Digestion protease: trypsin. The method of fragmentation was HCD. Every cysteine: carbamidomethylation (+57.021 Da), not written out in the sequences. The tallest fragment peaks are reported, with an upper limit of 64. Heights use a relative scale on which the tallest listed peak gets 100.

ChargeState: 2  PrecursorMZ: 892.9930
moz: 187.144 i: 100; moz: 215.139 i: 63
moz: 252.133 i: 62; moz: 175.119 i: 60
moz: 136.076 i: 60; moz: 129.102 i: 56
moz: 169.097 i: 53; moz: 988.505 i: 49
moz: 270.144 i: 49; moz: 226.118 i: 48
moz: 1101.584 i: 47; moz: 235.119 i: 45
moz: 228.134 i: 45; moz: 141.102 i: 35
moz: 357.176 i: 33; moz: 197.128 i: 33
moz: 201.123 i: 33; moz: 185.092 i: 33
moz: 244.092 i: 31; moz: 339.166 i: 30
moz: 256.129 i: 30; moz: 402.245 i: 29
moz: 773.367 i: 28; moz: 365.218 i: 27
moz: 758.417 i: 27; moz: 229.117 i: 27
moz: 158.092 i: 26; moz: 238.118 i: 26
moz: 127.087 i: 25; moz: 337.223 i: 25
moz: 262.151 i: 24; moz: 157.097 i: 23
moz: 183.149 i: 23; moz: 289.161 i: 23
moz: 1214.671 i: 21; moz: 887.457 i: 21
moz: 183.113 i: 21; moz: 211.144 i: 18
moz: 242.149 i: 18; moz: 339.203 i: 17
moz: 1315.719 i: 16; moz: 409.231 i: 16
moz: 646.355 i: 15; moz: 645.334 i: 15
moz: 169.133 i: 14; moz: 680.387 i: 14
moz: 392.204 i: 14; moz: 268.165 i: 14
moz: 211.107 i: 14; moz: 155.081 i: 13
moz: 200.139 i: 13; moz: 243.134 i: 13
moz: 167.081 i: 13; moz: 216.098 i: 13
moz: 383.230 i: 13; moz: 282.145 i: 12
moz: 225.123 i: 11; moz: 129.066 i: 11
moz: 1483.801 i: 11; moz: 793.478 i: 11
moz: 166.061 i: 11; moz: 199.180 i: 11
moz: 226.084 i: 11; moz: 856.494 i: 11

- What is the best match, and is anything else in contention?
  TLSPATLLTELNEIGGR 99%

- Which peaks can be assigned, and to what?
  y_1 +R = 175.12, y_3 +GG = 289.16, y_4 +I = 402.25, y_6 +NE = 645.33, y_7 +L = 758.42, y_8 +E = 887.46, y_9 +T = 988.51, y_10 +L = 1101.58, y_11 +L = 1214.67, y_12 +T = 1315.72, y_14 +PA = 1483.80, b_2 +TL = 215.14, y_1-NH3 = 158.09, b_2-H2O = 197.13, a_2 = 187.14, internal-IGG = 228.13, internal-SPA-H2O = 238.12, internal-PAT-H2O = 252.13, internal-SPA = 256.13, internal-PAT = 270.14, internal-ELN-H2O = 339.17, internal-ELN = 357.18, internal-PATL = 383.23